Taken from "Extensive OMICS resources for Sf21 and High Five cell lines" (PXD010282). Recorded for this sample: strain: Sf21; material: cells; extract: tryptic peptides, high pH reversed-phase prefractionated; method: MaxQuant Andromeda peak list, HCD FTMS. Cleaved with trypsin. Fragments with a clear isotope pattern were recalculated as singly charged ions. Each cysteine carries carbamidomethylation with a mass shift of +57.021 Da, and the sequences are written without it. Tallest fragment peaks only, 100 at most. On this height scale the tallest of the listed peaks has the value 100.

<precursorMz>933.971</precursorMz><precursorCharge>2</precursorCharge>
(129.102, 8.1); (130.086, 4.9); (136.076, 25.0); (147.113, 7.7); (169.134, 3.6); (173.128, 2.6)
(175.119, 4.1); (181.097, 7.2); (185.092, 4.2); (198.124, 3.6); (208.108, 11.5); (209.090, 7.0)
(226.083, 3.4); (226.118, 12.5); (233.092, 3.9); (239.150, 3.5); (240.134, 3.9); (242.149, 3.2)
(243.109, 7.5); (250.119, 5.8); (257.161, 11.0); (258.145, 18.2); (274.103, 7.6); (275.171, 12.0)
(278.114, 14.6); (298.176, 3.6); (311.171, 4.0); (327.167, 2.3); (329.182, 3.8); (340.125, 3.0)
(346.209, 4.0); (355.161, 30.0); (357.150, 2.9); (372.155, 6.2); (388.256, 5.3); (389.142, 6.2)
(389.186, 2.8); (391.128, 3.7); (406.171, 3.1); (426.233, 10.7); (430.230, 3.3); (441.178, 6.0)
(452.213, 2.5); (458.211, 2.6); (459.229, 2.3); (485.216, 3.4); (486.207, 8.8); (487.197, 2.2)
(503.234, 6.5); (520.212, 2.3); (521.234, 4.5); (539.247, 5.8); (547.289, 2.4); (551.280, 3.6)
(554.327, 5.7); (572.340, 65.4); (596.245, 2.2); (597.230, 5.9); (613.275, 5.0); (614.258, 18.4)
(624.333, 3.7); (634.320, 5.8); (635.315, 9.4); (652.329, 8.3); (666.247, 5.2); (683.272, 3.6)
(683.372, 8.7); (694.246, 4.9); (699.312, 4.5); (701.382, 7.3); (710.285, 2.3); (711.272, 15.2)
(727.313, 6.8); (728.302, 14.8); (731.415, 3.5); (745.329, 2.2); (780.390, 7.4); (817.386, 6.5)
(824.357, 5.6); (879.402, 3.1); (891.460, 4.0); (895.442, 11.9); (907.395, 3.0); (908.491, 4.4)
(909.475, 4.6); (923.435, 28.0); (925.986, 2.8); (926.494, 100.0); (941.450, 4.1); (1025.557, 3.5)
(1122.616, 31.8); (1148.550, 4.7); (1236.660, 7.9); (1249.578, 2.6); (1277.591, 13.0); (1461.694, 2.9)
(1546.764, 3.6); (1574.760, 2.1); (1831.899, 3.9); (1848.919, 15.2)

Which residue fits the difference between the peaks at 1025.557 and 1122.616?
With a residue mass of 97.053, proline (P) matches the gap of 97.059.

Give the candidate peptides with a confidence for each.
QPYNQNPVPQEPSIQK
Estimated probability: 99%
Next best: none in contention

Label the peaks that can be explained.
129.102 y1-H2O; 130.086 y1-NH3; 136.076 imm(Y); 147.113 y1; 185.092 int PS; 198.124 a2; 208.108 b2-H2O; 209.090 b2-NH3; 226.118 b2; 242.149 int IQ; 243.109 int NQ; 250.119 int YN-CO; 257.161 y2-H2O; 258.145 y2-NH3; 275.171 y2; 278.114 int YN; 298.176 int PSI; 311.171 int NPV; 329.182 int SIQ; 355.161 int PQE; 357.150 int NQN; 372.155 b3-NH3; 388.256 y3; 389.186 b3; 406.171 int YNQ; 426.233 int PSIQ; 452.213 int PQEP; 485.216 b4-H2O; 520.212 int YNQN; 539.247 int PQEPS; 551.280 int PVPQE; 554.327 y5-H2O; 572.340 y5; 613.275 b5-H2O; 614.258 b5-NH3; 652.329 int PQEPSI; 683.372 y6-H2O; 701.382 y6; 727.313 b6-H2O; 728.302 b6-NH3; 745.329 b6; 908.491 y8-H2O; 909.475 y8-NH3; 923.435 b8-H2O; 926.494 y8; 941.450 b8; 1025.557 y9; 1122.616 y10; 1148.550 b10-H2O; 1236.660 y11; 1277.591 b11-H2O; 1574.760 b14-H2O

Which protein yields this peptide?
SFRICE_013274 (SFRICE_013274, A0A2H1WMB0, Spodoptera frugiperda), residues 49 to 64; it is shared, with other genes numbering 1.

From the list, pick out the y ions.
y1, y2, y3, y5, y6, y8, y9, y10 and y11.

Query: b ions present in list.
b2, b3, b6 and b8.

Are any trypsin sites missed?
Missed sites: 0.